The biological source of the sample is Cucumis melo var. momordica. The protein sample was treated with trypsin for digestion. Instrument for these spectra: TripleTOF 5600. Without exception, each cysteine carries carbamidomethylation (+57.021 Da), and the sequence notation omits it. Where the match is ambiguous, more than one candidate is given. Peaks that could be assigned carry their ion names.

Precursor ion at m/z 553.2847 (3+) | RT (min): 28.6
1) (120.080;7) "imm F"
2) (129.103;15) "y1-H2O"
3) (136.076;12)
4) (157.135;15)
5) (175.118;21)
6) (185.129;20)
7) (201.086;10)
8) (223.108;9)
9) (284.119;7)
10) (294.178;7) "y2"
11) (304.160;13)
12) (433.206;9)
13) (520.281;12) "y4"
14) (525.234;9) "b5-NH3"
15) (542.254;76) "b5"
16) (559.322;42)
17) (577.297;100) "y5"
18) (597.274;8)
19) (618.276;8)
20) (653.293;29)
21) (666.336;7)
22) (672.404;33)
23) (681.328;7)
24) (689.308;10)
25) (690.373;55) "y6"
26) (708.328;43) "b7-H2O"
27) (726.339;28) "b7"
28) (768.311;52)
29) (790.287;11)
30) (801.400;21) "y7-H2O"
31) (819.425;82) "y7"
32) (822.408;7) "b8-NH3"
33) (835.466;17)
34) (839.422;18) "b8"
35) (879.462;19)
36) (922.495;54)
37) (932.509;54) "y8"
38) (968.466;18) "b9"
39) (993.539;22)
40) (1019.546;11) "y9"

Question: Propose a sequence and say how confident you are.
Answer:
  KDPSNPSIELGPEFK [confident]

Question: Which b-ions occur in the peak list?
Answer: b5, b7, b8 and b9.

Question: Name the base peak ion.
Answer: The peak at m/z 577.297 is the ion y5, which here means the last 5 residues (GPEFK), charge 1+.

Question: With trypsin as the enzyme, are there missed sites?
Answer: 1 in total, after K1.

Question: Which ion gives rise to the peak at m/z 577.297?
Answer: The identity of the m/z 577.297 peak is y5: the last 5 residues (GPEFK), charge 1+.